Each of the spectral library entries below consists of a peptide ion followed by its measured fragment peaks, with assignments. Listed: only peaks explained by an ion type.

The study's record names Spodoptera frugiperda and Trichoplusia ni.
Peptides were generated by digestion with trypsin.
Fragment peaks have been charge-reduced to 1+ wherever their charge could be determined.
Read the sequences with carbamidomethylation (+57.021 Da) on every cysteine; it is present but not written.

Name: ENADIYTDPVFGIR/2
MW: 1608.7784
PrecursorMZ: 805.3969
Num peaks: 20
120.081 8 immonium F
136.076 14 immonium Y
175.119 20 y1
186.087 5 NA internal
197.129 4 PV internal
226.082 17 b2-H2O
244.093 10 b2
297.120 15 b3-H2O
301.113 3 NAD internal
345.224 4 y3
401.216 3 PVFG internal
412.146 15 b4-H2O
430.157 6 b4
688.414 100 y6
803.445 6 y7
904.489 13 y8
1067.551 33 y9
1180.632 7 y10
1295.668 7 y11
1366.705 3 y12
Assignment confidence: 99%

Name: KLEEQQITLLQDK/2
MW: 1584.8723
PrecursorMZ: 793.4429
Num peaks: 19
129.102 100 y1-H2O
130.086 19 y1-NH3
147.113 29 y1
262.140 41 y2
353.217 11 b3-H2O
371.229 10 b3
372.188 20 y3-H2O
373.171 33 y3-NH3
390.198 21 y3
503.282 29 y4
616.365 15 y5
717.415 29 y6
756.388 9 b6
830.496 12 y7
952.507 12 b8-H2O
970.518 25 b8
1083.606 20 b9
1196.689 13 b10
1344.699 17 y11
Assignment confidence: 99%